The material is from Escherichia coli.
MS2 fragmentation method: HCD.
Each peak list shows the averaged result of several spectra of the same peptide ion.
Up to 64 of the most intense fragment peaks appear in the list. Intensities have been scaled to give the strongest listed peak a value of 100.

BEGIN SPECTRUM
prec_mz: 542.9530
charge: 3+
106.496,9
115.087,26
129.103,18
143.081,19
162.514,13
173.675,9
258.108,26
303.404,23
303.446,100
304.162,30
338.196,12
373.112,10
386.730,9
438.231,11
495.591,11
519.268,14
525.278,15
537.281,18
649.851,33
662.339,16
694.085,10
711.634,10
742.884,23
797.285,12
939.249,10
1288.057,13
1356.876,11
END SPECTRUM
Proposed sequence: AADAPKPTAEKKDER [99%]
Modified residues: none; Calculated mass: 1625.8373 Da; Share of listed intensity explained: 47%; Backbone bonds with an ion: 8 of 14; Protein: Cell division protein FtsN (ftsN, P29131); Position in protein: 232-246; Species: Escherichia coli; Order not fixed by the main ion series: P5-K6, P7-T8, A9-E10, K11-D13, E14-R15
Peak assignments: 304.162 -> y2+ +ER, 338.196 -> y5++ +KKD, 438.231 -> y7++ +AE, 537.281 -> y9++ +PT, 649.851 -> y11++ +PK, 742.884 -> y13++ +DA, 495.591 -> y13+++, 519.268 -> y14+++ +A, 143.081 -> b2+ +AA, 258.108 -> b3+ +D, 662.339 -> b13++, 115.087 -> a2+